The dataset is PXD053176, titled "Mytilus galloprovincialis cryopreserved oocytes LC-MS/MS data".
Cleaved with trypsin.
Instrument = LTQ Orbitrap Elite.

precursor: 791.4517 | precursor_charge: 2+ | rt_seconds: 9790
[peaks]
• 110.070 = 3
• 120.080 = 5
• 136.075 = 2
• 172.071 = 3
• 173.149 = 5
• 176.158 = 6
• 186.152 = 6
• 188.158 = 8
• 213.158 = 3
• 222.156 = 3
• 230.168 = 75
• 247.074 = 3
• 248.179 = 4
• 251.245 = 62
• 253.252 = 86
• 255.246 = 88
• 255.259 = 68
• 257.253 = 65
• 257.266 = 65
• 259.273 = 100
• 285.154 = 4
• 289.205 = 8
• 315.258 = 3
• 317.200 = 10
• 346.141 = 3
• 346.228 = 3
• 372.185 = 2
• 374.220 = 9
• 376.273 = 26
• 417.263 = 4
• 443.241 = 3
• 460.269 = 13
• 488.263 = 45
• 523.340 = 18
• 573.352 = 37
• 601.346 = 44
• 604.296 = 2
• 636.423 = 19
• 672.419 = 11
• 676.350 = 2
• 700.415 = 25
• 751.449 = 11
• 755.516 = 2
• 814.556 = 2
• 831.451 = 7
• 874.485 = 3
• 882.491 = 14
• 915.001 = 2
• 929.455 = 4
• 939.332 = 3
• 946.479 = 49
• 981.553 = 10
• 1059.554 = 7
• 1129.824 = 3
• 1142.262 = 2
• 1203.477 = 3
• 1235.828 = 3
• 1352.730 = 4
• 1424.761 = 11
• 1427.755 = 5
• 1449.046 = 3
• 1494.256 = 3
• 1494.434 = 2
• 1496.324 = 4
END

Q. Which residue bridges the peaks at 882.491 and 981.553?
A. A gap of 99.062 fits valine (V), residue mass 99.068.

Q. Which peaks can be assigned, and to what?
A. 120.080 -> F immonium, 230.168 -> intact tag, 285.154 -> int. GNL, 289.205 -> a1, 317.200 -> b1, 346.141 -> int. VMD, 346.228 -> a2, 374.220 -> b2, 376.273 -> y1, 460.269 -> a3, 488.263 -> b3, 523.340 -> y2, 573.352 -> a4, 601.346 -> b4, 636.423 -> y3, 672.419 -> a5, 700.415 -> b5, 751.449 -> y4, 831.451 -> b6, 882.491 -> y5, 929.455 -> b7-17, 946.479 -> b7, 981.553 -> y6, 1059.554 -> b8

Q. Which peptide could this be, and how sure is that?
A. [+229.1629]-SGNLVMDLFK[+229.1629]
ID confidence: 0.99

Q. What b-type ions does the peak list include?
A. b1, b2, b3, b4, b5, b6, b7 and b8.